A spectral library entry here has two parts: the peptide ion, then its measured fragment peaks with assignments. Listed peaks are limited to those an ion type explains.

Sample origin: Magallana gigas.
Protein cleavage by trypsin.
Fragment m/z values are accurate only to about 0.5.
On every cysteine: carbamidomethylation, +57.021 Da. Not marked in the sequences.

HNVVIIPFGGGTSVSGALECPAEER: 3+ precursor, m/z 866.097
563.3(1144) <b5>
601.3(5048) <y5>
602.3(906) <y5+i>
676.4(3930) <b6>
677.4(1252) <b6+i>
681.0(1444) <b14-H2O²⁺>
733.5(1220) <b15²⁺>
761.3(6957) <y6>
762.3(2246) <y6+i>
797.5(4794) <b17²⁺>
854.3(9286) <b18²⁺>
890.4(3532) <y7>
891.3(1764) <y7+i>
918.6(9999) <b19²⁺>
961.2(2795) <y19²⁺>
998.7(7187) <b20²⁺>
1003.4(2237) <y8>
1004.4(1391) <y8+i>
1082.7(1174) <b22²⁺>
1131.5(1260) <y10>
1211.7(929) <b24²⁺>
1218.4(1190) <y11>
Probability: 99%

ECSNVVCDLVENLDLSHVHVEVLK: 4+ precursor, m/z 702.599
638.5(923) <y11²⁺>
671.2(2658) <b6-H2O>
689.4(1323) <b6>
740.5(9999) <y19³⁺>
751.8(1034) <y13²⁺>
816.4(3945) <y14²⁺>
849.3(1121) <b7>
866.3(3877) <y15²⁺>
964.4(790) <b8>
979.9(914) <y17²⁺>
1060.4(1221) <y18²⁺ or b9-NH3>
Probability: 99%

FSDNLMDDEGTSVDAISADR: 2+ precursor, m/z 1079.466
448.2(7348) <y4>
561.2(1993) <y5>
577.3(1715) <b5>
632.3(4672) <y6>
747.4(9999) <y7>
748.4(2280) <y7+i>
823.4(1622) <b7>
846.4(2759) <y8>
921.4(1896) <b8-NH3>
933.4(8300) <y9>
934.5(2568) <y9+i>
938.5(2217) <b8>
1034.5(2524) <y10>
1050.4(4333) <b9-NH3>
1067.2(2646) <b9>
1091.5(6572) <y11>
1092.6(3767) <y11+i>
1220.6(4065) <y12>
1221.6(2612) <y12+i>
1335.6(4614) <y13>
1336.6(2130) <y13+i>
1450.6(8705) <y14>
1451.5(3840) <y14+i>
1526.5(1666) <b14>
1581.6(6152) <y15>
1582.6(2690) <y15+i>
1692.7(2314) <b16-H2O>
1710.7(3728) <b16>
1711.7(3840) <b16+i>
Probability: 99%

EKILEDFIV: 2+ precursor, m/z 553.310
231.3(1053) <y2>
466.3(1334) <b4-H2O>
484.3(1428) <b4>
493.2(1582) <y4>
494.9(9999) <b8²⁺>
544.1(6054) <precursor-H2O²⁺>
595.4(1655) <b5-H2O>
613.4(1581) <b5>
622.3(2348) <y5>
728.5(1160) <b6>
857.4(2780) <b7-H2O>
875.5(3459) <b7>
876.5(1008) <b7+i>
970.5(6103) <b8-H2O>
988.5(6938) <b8>
989.5(1821) <b8+i>
Probability: 99%

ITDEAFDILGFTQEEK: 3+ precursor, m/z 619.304
476.3(2546) <y8²⁺>
509.8(5976) <b9²⁺>
533.3(1864) <y4>
538.2(2697) <b10²⁺>
590.4(1706) <y10²⁺>
634.4(2986) <y5>
663.7(2685) <y11²⁺>
781.3(3147) <y6>
792.3(1988) <b7>
838.4(9999) <y7>
839.3(1794) <y7+i>
905.3(7328) <b8>
Probability: 99%

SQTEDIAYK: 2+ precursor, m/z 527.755
216.1(575) <b2>
494.4(234) <y4>
518.8(9999) <precursor-H2O²⁺>
609.2(208) <y5>
738.3(458) <y6>
821.4(898) <y7-H2O>
839.4(2286) <y7>
840.4(663) <y7+i>
908.4(140) <b8>
Probability: 99%